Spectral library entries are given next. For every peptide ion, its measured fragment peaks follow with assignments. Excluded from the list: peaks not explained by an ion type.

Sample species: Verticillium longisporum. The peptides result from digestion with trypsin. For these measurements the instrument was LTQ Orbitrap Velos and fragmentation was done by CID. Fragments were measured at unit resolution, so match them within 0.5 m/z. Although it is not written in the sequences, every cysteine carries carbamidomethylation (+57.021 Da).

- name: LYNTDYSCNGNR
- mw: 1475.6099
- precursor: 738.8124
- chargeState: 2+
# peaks
> m/z: 249.2 | I: 6 <a_2>
> m/z: 277.1 | I: 9 <b_2>
> m/z: 391.2 | I: 7 <b_3>
> m/z: 492.2 | I: 5 <b_4>
> m/z: 589.2 | I: 11 <b_5-18>
> m/z: 591.8 | I: 48 <y_10-18^2+>
> m/z: 600.9 | I: 36 <y_10^2+>
> m/z: 603.2 | I: 4 <y_5-17>
> m/z: 607.2 | I: 29 <b_5>
> m/z: 620.4 | I: 28 <y_5>
> m/z: 682.4 | I: 9 <y_11^2+>
> m/z: 689.4 | I: 5 <y_6-18>
> m/z: 707.4 | I: 85 <y_6>
> m/z: 708.5 | I: 7 <y_6 isotope>
> m/z: 729.8 | I: 93 <precursor-18^2+>
> m/z: 752.3 | I: 12 <b_6-18>
> m/z: 770.3 | I: 16 <b_6>
> m/z: 839.3 | I: 6 <b_7-18>
> m/z: 852.4 | I: 4 <y_7-18>
> m/z: 857.4 | I: 5 <b_7>
> m/z: 870.3 | I: 100 <y_7>
> m/z: 985.4 | I: 60 <y_8>
> m/z: 1017.5 | I: 6 <b_8>
> m/z: 1086.4 | I: 44 <y_9>
> m/z: 1131.4 | I: 11 <b_9>
> m/z: 1182.5 | I: 11 <y_10-18>
> m/z: 1183.6 | I: 9 <y_10-18 isotope>
> m/z: 1200.4 | I: 47 <y_10>
> m/z: 1284.5 | I: 4 <b_11-18>
> m/z: 1302.5 | I: 4 <b_11>
Chance of being right: 99%

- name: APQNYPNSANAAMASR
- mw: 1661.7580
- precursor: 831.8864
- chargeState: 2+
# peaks
> m/z: 333.4 | I: 2 <y_3>
> m/z: 411.2 | I: 3 <b_4>
> m/z: 464.3 | I: 5 <y_4>
> m/z: 535.4 | I: 3 <y_5>
> m/z: 545.3 | I: 4 <y_11^2+>
> m/z: 546.3 | I: 7 <a_5>
> m/z: 557.3 | I: 9 <b_5-17>
> m/z: 574.2 | I: 15 <b_5>
> m/z: 575.2 | I: 1 <b_5 isotope>
> m/z: 606.3 | I: 3 <y_6>
> m/z: 627.0 | I: 3 <y_12^2+>
> m/z: 720.5 | I: 8 <y_7>
> m/z: 748.1 | I: 3 <y_14^2+>
> m/z: 785.4 | I: 1 <b_7>
> m/z: 791.4 | I: 4 <y_8>
> m/z: 796.6 | I: 12 <y_15^2+>
> m/z: 878.4 | I: 3 <y_9>
> m/z: 992.5 | I: 3 <y_10>
> m/z: 1072.6 | I: 3 <y_11-17>
> m/z: 1089.5 | I: 100 <y_11>
> m/z: 1090.7 | I: 15 <y_11 isotope>
> m/z: 1128.5 | I: 1 <b_11>
> m/z: 1252.5 | I: 14 <y_12>
> m/z: 1253.6 | I: 2 <y_12 isotope>
> m/z: 1330.6 | I: 2 <b_13>
> m/z: 1366.6 | I: 9 <y_13>
> m/z: 1367.7 | I: 2 <y_13 isotope>
Chance of being right: 99%

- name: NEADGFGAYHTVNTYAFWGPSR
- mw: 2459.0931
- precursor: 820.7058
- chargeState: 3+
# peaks
> m/z: 359.3 | I: 22 <y_3>
> m/z: 416.3 | I: 60 <y_4>
> m/z: 585.4 | I: 7 <y_5-17>
> m/z: 602.5 | I: 48 <y_5>
> m/z: 603.7 | I: 11 <y_5 isotope>
> m/z: 631.8 | I: 14 <b_12^2+>
> m/z: 749.3 | I: 37 <y_6>
> m/z: 762.5 | I: 11 <b_8>
> m/z: 812.1 | I: 12 <b_15-18^2+>
> m/z: 847.6 | I: 14 <b_16-18^2+>
> m/z: 850.1 | I: 9 <y_14^2+>
> m/z: 885.4 | I: 16 <y_15^2+>
> m/z: 905.0 | I: 8 <y_16-18^2+>
> m/z: 908.3 | I: 7 <b_9-17>
> m/z: 913.9 | I: 29 <y_16^2+>
> m/z: 930.1 | I: 34 <b_17^2+>
> m/z: 983.7 | I: 13 <y_8>
> m/z: 987.6 | I: 19 <y_17^2+>
> m/z: 1014.1 | I: 47 <b_18-18^2+>
> m/z: 1016.2 | I: 32 <y_18^2+>
> m/z: 1023.1 | I: 100 <b_18^2+>
> m/z: 1042.7 | I: 20 <b_19-18^2+>
> m/z: 1051.8 | I: 31 <b_19^2+>
> m/z: 1073.6 | I: 60 <y_19^2+>
> m/z: 1109.1 | I: 92 <y_20^2+>
> m/z: 1198.7 | I: 18 <y_10>
Chance of being right: 99%

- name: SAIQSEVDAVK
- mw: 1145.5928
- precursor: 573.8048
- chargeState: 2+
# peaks
> m/z: 400.3 | I: 15 <b_4>
> m/z: 432.4 | I: 17 <y_4>
> m/z: 494.9 | I: 100 <y_9^2+>
> m/z: 565.1 | I: 86 <precursor-18^2+>
> m/z: 660.5 | I: 30 <y_6>
> m/z: 747.4 | I: 72 <y_7>
> m/z: 857.6 | I: 15 <y_8-18>
> m/z: 875.6 | I: 41 <y_8>
> m/z: 1000.4 | I: 26 <b_10>
Chance of being right: 99%